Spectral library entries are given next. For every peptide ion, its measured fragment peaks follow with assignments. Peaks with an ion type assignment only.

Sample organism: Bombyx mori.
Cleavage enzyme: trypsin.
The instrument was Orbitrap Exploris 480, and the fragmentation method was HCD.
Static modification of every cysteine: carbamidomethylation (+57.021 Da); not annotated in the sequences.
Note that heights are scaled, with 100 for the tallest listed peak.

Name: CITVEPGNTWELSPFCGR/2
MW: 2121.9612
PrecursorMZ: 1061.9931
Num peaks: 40
173.129 9 internal TV-28
175.119 3 y1
183.113 3 internal TV-18
201.124 9 internal TV
215.139 2 internal IT
232.141 4 y2
246.127 50 a2
269.125 4 internal PGN
274.123 27 b2
330.167 5 internal TVE
357.160 36 b3-18
370.172 3 internal PGNT
375.171 29 b3
392.172 3 y3
446.244 3 a4
456.229 19 b4-18
474.240 5 b4
539.238 2 y4
575.287 2 a5
585.270 4 b5-18
603.282 5 b5
619.268 2 y5-17
636.294 24 y5
685.297 3 internal PGNTWE
723.326 19 y6
752.343 2 y13-17(2+)
760.854 8 y13(2+)
836.410 12 y7
965.454 11 y8
1151.533 11 y9
1252.580 7 y10
1366.625 3 y11
1423.648 6 y12
1502.685 3 y13-18
1503.676 7 y13-17
1520.697 100 y13
1631.739 5 y14-18
1649.748 21 y14
1748.818 7 y15
1849.859 8 y16
ID confidence: confident, 99%

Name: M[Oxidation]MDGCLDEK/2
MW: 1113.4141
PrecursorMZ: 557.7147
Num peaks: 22
129.103 59 y1-18
130.087 30 y1-17
133.043 10 imm. C(cam)
147.113 52 y1
215.085 14 b2-64
251.089 7 a2
258.146 64 y2-18
276.156 65 y2
279.084 20 b2
330.112 10 b3-64
333.087 20 internal DGC
389.153 6 internal CLD
391.184 36 y3
394.112 11 b3
446.174 8 internal DGCL
504.269 22 y4
525.716 38 p-64(2+)
664.300 13 y5
721.321 68 y6
775.278 14 b7-64
836.348 100 y7
967.389 25 y8
ID confidence: confident, 98%

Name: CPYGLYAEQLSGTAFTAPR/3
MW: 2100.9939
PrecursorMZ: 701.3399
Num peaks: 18
175.120 59 y1
255.145 20 y2-17
272.172 19 y2
343.211 14 y3
421.158 14 b3
444.261 27 y4
591.322 39 y5
662.363 36 y6
754.324 37 b6
763.412 21 y7
820.433 56 y8
825.361 46 b7
889.457 28 y9-18
907.467 100 y9
954.403 33 b8
1002.533 13 y10-18
1020.553 26 y10
1082.465 31 b9
ID confidence: confident, 99%

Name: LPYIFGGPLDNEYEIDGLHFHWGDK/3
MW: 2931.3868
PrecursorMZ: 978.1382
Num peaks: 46
211.145 55 b2
212.104 6 internal GGP
233.129 45 internal PY-28
249.160 20 internal YI-28
261.124 72 internal PY
277.155 9 internal YI
293.114 6 internal EY
319.162 21 y3
324.146 5 internal HW
326.172 9 internal PLD
346.214 6 a3
374.208 100 b3
383.194 6 internal GPLD
440.215 9 internal PLDN
459.298 22 a4
463.719 9 y7(2+)
487.295 21 b4
505.242 34 y4
521.281 10 internal PYIF
548.772 9 y9(2+)
569.262 7 internal PLDNE
634.362 7 b5
642.302 27 y5
748.408 9 b7
789.370 24 y6
926.431 25 y7
987.939 5 y16(2+)
1073.569 8 b10
1093.013 14 y18(2+)
1096.536 36 y9
1112.522 5 y19-18(2+)
1121.523 13 y19(2+)
1141.521 8 y20-17(2+)
1150.027 26 y20(2+)
1211.564 32 y10
1223.564 31 y21(2+)
1280.107 10 y22(2+)
1316.656 11 b12
1324.648 22 y11
1361.643 6 y23(2+)
1435.679 5 y12-18
1453.691 20 y12
1616.758 18 y13
1745.806 6 y14
1859.843 9 y15
1974.872 6 y16
ID confidence: confident, 99%